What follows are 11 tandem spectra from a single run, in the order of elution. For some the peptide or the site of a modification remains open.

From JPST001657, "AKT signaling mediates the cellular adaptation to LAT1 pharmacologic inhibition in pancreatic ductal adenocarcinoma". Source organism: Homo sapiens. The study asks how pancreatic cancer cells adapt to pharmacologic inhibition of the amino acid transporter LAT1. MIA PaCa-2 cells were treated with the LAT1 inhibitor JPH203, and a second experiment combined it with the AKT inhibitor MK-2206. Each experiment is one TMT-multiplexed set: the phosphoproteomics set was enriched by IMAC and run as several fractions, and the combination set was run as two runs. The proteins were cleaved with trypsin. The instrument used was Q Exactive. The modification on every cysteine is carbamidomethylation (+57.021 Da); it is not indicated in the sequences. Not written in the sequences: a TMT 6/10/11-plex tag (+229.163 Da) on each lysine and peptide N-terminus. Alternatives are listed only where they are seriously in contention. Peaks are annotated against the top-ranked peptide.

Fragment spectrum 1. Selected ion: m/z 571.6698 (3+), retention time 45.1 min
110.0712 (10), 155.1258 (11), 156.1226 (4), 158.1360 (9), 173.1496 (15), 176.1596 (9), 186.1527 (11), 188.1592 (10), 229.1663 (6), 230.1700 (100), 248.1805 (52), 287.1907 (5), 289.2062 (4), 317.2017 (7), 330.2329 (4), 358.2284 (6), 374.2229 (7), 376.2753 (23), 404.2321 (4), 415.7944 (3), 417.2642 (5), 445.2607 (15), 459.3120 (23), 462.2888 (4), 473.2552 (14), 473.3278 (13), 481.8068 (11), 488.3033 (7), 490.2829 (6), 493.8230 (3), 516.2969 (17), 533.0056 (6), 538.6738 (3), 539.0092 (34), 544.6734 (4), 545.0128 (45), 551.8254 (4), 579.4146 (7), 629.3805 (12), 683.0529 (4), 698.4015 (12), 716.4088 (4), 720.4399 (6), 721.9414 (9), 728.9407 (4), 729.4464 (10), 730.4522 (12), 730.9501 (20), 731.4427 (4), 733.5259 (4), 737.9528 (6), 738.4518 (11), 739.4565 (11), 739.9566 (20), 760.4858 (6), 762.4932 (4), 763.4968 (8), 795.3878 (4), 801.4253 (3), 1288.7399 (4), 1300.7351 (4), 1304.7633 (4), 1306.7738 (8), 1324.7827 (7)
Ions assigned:
376.2753: y1 +K
733.5259: y2 +K
459.3120: y4++ +PS
287.1907: b1 +G
374.2229: b2 +S
445.2607: b3 +A
516.2969: b4 +A
629.3805: b5 +L
493.8230: y5-H3PO4++
698.4015: b6-H3PO4
417.2642: a3
488.3033: a4
539.0092: parent-H3PO4+++
230.1700: intact tag
Candidate: GSAALS[Phospho]PSKK, probable, 95%
Error: +2.0 ppm

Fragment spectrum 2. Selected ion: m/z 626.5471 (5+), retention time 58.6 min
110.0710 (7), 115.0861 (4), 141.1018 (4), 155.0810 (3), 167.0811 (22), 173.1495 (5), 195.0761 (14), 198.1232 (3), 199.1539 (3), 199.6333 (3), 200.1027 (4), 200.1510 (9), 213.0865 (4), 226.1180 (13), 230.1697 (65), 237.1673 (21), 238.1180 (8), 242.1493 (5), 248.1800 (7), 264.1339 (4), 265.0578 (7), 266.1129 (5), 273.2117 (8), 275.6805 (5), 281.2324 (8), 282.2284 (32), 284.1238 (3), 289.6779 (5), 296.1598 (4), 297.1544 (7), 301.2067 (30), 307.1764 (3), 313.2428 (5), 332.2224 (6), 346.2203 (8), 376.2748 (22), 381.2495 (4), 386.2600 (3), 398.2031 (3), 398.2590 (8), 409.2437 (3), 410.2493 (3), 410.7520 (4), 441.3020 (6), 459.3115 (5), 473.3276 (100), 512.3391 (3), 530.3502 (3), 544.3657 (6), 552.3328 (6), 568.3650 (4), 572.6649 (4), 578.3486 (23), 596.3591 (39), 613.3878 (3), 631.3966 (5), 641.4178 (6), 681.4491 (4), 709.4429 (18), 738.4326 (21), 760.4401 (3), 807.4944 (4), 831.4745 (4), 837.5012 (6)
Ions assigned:
376.2748: y1 +K
473.3276: y2 +P
237.1673: y2++
544.3657: y3 +A
641.4178: y4 +P
301.2067: b1 +A
398.2590: b2 +P
596.3591: b4 +PT
709.4429: b5 +L
837.5012: b6 +Q
807.4944: y6-H3PO4
578.3486: b4-H2O
273.2117: a1
568.3650: a4
681.4491: a5
198.1232: internal PQ-CO
200.1027: internal QA
226.1180: internal PQ
242.1493: internal LQ
265.0578: internal PS[Phospho]
296.1598: internal PPT
297.1544: internal PQA
398.2031: internal PQAT
409.2437: internal PPTL
441.3020: internal TK-H2O
459.3115: internal TK
512.3391: internal ATK-H2O
530.3502: internal ATK
631.3966: internal TATK
230.1697: intact tag
Candidate: APPTLQAETATKPQATSAPS[Phospho]PAPK via the M+1 peak, favoured, 70%; or APPTLQAETATKPQATS[Phospho]APSPAPK via the M+1 peak, outside chance, 5%
The fragments leave the site open.

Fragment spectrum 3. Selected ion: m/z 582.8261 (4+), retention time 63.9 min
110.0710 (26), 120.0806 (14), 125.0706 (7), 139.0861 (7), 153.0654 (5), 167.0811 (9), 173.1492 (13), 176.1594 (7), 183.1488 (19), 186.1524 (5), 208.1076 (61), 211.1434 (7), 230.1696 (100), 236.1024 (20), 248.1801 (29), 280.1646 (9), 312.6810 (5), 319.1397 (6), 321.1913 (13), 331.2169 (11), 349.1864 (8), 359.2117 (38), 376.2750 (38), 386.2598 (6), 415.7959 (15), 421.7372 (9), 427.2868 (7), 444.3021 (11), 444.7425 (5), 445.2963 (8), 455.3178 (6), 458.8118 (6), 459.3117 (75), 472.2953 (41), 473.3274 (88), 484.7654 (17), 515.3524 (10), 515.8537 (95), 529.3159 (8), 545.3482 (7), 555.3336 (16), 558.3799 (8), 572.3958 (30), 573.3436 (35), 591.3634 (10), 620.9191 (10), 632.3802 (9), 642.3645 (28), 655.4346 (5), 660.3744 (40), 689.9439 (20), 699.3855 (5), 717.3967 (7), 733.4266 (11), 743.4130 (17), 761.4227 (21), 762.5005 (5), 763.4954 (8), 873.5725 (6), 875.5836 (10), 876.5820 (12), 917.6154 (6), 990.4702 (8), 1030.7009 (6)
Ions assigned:
376.2750: y1 +K
473.3274: y2 +P
415.7959: y3++ +K
917.6154: y4 +S
459.3117: y4++
1030.7009: y5 +I
515.8537: y5++
572.3958: y6++ +I
620.9191: y7++ +P
359.2117: b1 +E
472.2953: b2 +L
573.3436: b3 +T
660.3744: b4 +S
761.4227: b5 +T
455.3178: y2-H2O
655.4346: y8-H3PO4++
555.3336: b3-H2O
642.3645: b4-H2O
743.4130: b5-H2O
990.4702: b7-H3PO4
331.2169: a1
444.3021: a2
545.3482: a3
632.3802: a4
733.4266: a5
183.1488: internal PI-CO
211.1434: internal PI
427.2868: internal SK-H2O
445.2963: internal SK
558.3799: internal ISK
230.1696: intact tag
Candidate: ELTSTCS[Phospho]PIISKPK, secure, 99%
Error: -1.2 ppm

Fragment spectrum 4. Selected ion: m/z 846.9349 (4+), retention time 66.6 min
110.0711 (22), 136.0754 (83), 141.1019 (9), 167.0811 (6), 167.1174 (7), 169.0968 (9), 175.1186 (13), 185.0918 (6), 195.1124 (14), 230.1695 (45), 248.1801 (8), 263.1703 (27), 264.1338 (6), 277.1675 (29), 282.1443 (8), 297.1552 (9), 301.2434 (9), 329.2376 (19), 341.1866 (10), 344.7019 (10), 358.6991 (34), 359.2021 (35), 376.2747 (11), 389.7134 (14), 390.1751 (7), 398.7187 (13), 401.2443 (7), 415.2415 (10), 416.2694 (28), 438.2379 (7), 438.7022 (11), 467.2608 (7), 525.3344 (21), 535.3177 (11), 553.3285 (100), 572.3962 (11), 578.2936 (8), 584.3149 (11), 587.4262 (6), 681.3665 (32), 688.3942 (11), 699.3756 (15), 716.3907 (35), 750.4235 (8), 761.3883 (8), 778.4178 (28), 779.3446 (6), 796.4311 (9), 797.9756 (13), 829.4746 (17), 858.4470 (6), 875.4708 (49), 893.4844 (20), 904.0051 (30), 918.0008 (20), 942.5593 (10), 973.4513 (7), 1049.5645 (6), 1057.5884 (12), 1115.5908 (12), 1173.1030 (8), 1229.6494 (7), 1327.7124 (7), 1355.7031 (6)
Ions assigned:
175.1186: y1 +R
359.2021: y3 +PS
779.3446: y7
390.1751: y7++
438.7022: y8++ +P
973.4513: y9 +P
329.2376: b1 +V
416.2694: b2 +S
553.3285: b3 +H
277.1675: b3++
716.3907: b4 +Y
358.6991: b4++
829.4746: b5 +I
415.2415: b5++
942.5593: b6 +I
584.3149: y6-H3PO4
681.3665: y7-H3PO4
778.4178: y8-H3PO4
389.7134: y8-H3PO4++
875.4708: y9-H3PO4
438.2379: y9-H3PO4++
1355.7031: y14-H3PO4
1115.5908: y23-H3PO4++
535.3177: b3-H2O
1049.5645: b18-NH3++
301.2434: a1
525.3344: a3
688.3942: a4
141.1019: internal PA-CO
167.0811: internal PS-H2O
167.1174: internal PP-CO
169.0968: internal PA
185.0918: internal PS
195.1124: internal PP
264.1338: internal PPS-H2O
282.1443: internal PPS
297.1552: internal PAQ
578.2936: internal PPSPAQ
110.0711: Imm-H
136.0754: Imm-Y
230.1695: intact tag
Candidate: VSHYIINSSGPRPPVPPSPAQPPPGVS[Phospho]PSR via the M+1 peak, probable, 90%

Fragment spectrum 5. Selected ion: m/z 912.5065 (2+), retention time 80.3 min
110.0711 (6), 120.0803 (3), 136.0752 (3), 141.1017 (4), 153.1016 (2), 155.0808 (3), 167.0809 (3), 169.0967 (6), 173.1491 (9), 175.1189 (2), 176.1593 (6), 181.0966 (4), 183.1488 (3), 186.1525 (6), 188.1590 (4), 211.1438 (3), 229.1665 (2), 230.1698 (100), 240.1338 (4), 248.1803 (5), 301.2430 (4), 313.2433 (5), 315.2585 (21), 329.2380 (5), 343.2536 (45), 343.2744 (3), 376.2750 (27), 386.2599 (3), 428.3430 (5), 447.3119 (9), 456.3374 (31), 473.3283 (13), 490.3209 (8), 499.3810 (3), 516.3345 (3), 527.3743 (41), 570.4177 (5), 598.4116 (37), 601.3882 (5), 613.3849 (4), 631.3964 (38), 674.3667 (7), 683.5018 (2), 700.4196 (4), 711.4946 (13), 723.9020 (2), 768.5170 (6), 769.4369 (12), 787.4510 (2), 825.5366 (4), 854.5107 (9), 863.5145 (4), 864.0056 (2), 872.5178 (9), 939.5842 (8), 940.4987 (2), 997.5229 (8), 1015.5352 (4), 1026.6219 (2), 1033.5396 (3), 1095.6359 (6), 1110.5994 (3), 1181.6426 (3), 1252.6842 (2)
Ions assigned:
376.2750: y1 +K
447.3119: y2 +A
631.3964: y4 +PS
343.2536: b1 +L
456.3374: b2 +L
527.3743: b3 +A
598.4116: b4 +A
711.4946: b5 +L
768.5170: b6 +G
825.5366: b7 +G
939.5842: b8 +N
1026.6219: b9 +S
516.3345: y3-H2O
613.3849: y4-H2O
700.4196: y5-H3PO4
787.4510: y6-H3PO4
1015.5352: y9-H3PO4
1095.6359: b10-H3PO4
315.2585: a1
428.3430: a2
499.3810: a3
570.4177: a4
683.5018: a5
863.5145: parent-H3PO4++
230.1698: intact tag
Candidate: LLAALGGNSS[Phospho]PSAK, secure, 98%
Error: +1.4 ppm

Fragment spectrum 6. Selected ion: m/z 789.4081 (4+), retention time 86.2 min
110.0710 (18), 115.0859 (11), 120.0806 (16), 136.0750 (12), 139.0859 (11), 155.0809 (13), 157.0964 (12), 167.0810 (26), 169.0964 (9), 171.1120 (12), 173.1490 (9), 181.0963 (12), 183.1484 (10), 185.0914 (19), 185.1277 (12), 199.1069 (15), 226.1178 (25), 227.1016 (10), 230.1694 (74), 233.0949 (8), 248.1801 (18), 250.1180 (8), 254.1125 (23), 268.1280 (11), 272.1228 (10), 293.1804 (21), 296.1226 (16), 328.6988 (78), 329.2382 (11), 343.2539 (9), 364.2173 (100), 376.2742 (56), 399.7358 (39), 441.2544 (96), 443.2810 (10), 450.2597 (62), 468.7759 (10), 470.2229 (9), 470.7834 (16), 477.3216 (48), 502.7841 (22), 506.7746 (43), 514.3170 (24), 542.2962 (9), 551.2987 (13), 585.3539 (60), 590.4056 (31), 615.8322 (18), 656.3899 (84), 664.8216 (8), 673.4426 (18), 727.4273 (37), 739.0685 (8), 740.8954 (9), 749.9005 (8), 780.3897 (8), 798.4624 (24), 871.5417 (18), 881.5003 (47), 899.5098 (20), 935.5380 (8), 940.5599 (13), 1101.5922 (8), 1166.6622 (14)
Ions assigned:
376.2742: y1 +K
477.3216: y2 +T
590.4056: y3 +L
935.5380: y6 +PTM[Oxidation]
664.8216: y9++ +PES[Phospho]
443.2810: b3 +AAA
514.3170: b4 +A
585.3539: b5 +A
656.3899: b6 +A
727.4273: b7 +A
798.4624: b8 +A
899.5098: b9 +T
1101.5922: b11 +MA
673.4426: y4-CH4SO
871.5417: y6-CH4SO
502.7841: y7-H3PO4++
615.8322: y9-H3PO4++
881.5003: b9-H2O
254.1125: internal PSS-H2O
272.1228: internal PSS
470.2229: internal PSSPT
230.1694: intact tag
Candidate: AAAAAAAATMALAAPSSPTPES[Phospho]PTM[Oxidation]LTK via the M+1 peak, secure, 98%

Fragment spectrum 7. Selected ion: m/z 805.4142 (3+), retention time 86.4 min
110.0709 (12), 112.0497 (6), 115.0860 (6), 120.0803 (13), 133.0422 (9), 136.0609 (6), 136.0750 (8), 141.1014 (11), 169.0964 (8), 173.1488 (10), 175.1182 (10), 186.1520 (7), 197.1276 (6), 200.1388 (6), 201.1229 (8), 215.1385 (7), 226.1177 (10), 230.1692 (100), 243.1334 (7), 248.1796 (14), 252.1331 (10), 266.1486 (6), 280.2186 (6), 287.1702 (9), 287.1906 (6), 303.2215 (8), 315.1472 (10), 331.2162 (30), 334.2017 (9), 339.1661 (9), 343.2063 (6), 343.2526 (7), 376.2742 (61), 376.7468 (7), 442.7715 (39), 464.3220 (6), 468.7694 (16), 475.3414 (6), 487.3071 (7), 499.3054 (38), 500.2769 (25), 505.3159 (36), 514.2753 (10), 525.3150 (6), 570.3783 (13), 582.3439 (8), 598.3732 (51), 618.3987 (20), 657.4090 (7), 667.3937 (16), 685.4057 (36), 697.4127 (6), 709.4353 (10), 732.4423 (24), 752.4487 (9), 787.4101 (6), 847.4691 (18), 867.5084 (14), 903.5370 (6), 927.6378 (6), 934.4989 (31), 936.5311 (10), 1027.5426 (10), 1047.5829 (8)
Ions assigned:
376.2742: y1 +K
505.3159: y2 +E
618.3987: y3 +L
732.4423: y4 +N
847.4691: y5 +N[Deamidated]
331.2162: b1 +T
499.3054: b3 +PA
598.3732: b4 +V
685.4057: b5 +S
487.3071: y2-H2O
667.3937: b5-H2O
867.5084: b7-H2O
1027.5426: b8-H2O
303.2215: a1
570.3783: a4
657.4090: a5
133.0422: Imm-C(cam)
230.1692: intact tag
Candidate: TPAVSISCLELS[Phospho]N[Deamidated]NLEK, favoured, 65%; or TPAVSIS[Phospho]CLELSNNLEK via the M+1 peak, outside chance, 25%

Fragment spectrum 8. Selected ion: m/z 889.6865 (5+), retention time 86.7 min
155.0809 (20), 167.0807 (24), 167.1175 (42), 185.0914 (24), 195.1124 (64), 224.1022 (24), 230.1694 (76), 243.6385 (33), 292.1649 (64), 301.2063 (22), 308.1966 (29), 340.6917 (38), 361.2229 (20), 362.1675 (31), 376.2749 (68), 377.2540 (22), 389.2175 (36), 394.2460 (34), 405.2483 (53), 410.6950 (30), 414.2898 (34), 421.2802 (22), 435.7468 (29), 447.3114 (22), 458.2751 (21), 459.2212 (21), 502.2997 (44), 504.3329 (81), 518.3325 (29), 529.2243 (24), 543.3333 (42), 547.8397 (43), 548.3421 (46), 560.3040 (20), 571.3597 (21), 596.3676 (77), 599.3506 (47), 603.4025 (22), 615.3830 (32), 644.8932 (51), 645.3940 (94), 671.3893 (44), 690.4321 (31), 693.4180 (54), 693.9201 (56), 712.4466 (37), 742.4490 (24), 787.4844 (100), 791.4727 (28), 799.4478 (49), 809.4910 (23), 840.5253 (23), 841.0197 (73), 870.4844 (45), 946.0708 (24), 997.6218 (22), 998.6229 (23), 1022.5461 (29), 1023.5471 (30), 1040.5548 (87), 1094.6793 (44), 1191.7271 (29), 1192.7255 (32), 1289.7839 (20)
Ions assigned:
376.2749: y1 +K
447.3114: y2 +A
504.3329: y3 +G
603.4025: y4 +V
690.4321: y5 +S
787.4844: y6 +P
394.2460: y6++
997.6218: y8 +PL
1094.6793: y9 +P
547.8397: y9++
1191.7271: y10 +P
596.3676: y10++
644.8932: y11++ +P
693.4180: y12++ +P
301.2063: b1 +A
414.2898: b2 +L
543.3333: b3 +E
671.3893: b4 +Q
799.4478: b5 +Q
870.4844: b6 +A
1040.5548: b8-H3PO4
292.1649: internal PPP
308.1966: internal PPL
389.2175: internal PPPP
405.2483: internal PPPL
421.2802: internal PPLL
502.2997: internal PPPPL
518.3325: internal PPPLL
529.2243: internal PGSSAE
599.3506: internal PPPPPL
615.3830: internal PPPPLL
230.1694: intact tag
548.3421: y9++ iso1
645.3940: y11++ iso1
693.9201: y12++ iso1
998.6229: y8 iso1
1192.7255: y10 iso1
Candidate: ALEQQAST[Phospho]PPPPPPPPLLPGSSAEPPPPPPPPPLPSVGAK via the M+2 peak, uncertain, 60%; or ALEQQAS[Phospho]TPPPPPPPPLLPGSSAEPPPPPPPPPLPSVGAK via the M+2 peak, outside chance, 25%
The fragments leave the site open.

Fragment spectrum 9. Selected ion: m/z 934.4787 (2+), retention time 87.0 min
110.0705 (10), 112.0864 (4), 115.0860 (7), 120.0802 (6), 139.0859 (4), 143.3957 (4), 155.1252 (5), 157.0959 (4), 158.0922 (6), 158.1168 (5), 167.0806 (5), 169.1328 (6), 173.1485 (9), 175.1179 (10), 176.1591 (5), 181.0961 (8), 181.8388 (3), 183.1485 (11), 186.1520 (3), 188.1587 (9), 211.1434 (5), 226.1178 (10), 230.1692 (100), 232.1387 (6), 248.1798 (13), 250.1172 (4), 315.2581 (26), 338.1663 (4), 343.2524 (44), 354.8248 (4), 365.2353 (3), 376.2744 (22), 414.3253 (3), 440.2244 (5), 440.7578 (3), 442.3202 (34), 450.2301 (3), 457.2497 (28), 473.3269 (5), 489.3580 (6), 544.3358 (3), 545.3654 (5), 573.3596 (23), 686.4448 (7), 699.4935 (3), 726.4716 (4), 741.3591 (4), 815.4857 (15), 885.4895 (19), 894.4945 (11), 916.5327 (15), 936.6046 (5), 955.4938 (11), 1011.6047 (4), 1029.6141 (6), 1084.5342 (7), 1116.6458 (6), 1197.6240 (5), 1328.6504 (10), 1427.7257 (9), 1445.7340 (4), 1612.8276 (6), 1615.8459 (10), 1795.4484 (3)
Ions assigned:
175.1179: y1 +R
232.1387: y2 +G
457.2497: y4 +PQ
343.2524: b1 +L
442.3202: b2 +V
573.3596: b3 +M
686.4448: b4 +L
815.4857: b5 +E
916.5327: b6 +T
1029.6141: b7 +L
1116.6458: b8 +S
158.0922: y1-NH3
440.2244: y4-NH3
741.3591: y7-H3PO4
955.4938: y9-H3PO4
1084.5342: y10-H3PO4
1197.6240: y11-H3PO4
1328.6504: y12-H3PO4
1427.7257: y13-H3PO4
1011.6047: b7-H2O
315.2581: a1
414.3253: a2
545.3654: a3
885.4895: parent-H3PO4++
226.1178: internal PQ
112.0864: Imm-R-NH3
230.1692: intact tag
Candidate: LVMLETLSQS[Phospho]PQGR, secure, 98%
Error: -2.6 ppm

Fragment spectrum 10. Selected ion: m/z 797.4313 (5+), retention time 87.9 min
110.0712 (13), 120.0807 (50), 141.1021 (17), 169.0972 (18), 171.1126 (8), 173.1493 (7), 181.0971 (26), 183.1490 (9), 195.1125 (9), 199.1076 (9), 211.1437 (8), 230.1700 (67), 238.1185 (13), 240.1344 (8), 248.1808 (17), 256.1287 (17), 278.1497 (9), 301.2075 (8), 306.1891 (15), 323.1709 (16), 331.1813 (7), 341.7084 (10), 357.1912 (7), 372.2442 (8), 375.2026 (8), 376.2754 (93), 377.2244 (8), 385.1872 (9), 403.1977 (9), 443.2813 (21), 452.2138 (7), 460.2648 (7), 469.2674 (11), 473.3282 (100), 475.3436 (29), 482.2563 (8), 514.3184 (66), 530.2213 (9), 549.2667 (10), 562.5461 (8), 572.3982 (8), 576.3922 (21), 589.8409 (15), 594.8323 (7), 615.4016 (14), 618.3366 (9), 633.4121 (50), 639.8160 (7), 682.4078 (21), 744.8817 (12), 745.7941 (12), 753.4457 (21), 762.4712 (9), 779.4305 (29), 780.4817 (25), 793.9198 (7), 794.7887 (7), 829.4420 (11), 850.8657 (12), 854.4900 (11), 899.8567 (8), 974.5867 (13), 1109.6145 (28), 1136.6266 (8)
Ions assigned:
376.2754: y1 +K
475.3436: y2 +V
576.3922: y3 +T
633.4121: y4 +G
780.4817: y5 +F
301.2075: b1 +A
372.2442: b2 +A
443.2813: b3 +A
514.3184: b4 +A
682.4078: b6 +PA
753.4457: b7 +A
854.4900: b8 +T
615.4016: y4-H2O
762.4712: y5-H2O
1109.6145: b11-H3PO4
141.1021: internal AP-CO
169.0972: internal AP
171.1126: internal TP-CO
181.0971: internal TP-H2O
183.1490: internal LP-CO
195.1125: internal PP
199.1076: internal TP
211.1437: internal LP
240.1344: internal AAP
323.1709: internal PPQ
452.2138: internal PPEGA
549.2667: internal PPPEGA
618.3366: internal PGVHNL
110.0712: Imm-H
120.0807: Imm-F
230.1700: intact tag
Candidate: AAAAPAATT[Phospho]ATPPPEGAPPQPGVHNLPVPTLFGTVK via the M+1 peak, uncertain, 55%; or AAAAPAATTAT[Phospho]PPPEGAPPQPGVHNLPVPTLFGTVK via the M+1 peak, outside chance, 30%
The fragments leave the site open.

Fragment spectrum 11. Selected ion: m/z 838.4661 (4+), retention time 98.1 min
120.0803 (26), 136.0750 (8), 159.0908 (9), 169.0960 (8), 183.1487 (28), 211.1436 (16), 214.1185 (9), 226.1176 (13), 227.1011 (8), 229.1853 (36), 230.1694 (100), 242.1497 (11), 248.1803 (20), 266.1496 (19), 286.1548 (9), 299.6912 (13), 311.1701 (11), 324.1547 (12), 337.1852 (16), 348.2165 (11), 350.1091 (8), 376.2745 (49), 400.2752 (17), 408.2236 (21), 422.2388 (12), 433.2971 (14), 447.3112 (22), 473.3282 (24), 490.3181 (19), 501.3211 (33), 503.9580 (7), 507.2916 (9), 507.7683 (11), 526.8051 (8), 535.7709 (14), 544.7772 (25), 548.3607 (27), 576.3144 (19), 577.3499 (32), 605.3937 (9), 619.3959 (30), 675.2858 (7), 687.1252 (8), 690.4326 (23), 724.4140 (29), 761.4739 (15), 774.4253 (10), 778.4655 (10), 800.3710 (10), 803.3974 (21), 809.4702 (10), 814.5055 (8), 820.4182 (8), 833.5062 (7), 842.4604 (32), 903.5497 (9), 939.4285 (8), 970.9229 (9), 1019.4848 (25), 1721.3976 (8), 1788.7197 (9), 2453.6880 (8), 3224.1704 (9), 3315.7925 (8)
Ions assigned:
376.2745: y1 +K
447.3112: y2 +A
548.3607: y3 +T
619.3959: y4 +A
690.4326: y5 +A
761.4739: y6 +A
903.5497: y8 +AA
400.2752: b2 +AV
501.3211: b3 +T
842.4604: b6 +PPM[Oxidation]
814.5055: y7-H2O
778.4655: b6-CH4SO
473.3282: a3
214.1185: internal AAA
242.1497: internal AAV
266.1496: internal PPA
311.1701: internal PAAA
337.1852: internal PPAA
350.1091: internal T[Phospho]PA
408.2236: internal PPAAA
422.2388: internal PGGLP
507.2916: internal PPAAAV
230.1694: intact tag
Candidate: AVTPPM[Oxidation]PLLT[Phospho]PATPGGLPPAAAVAAAAATAK via the M+2 peak, favoured, 65%; or AVTPPM[Oxidation]PLLTPAT[Phospho]PGGLPPAAAVAAAAATAK via the M+2 peak, outside chance, 25%
The fragments leave the site open.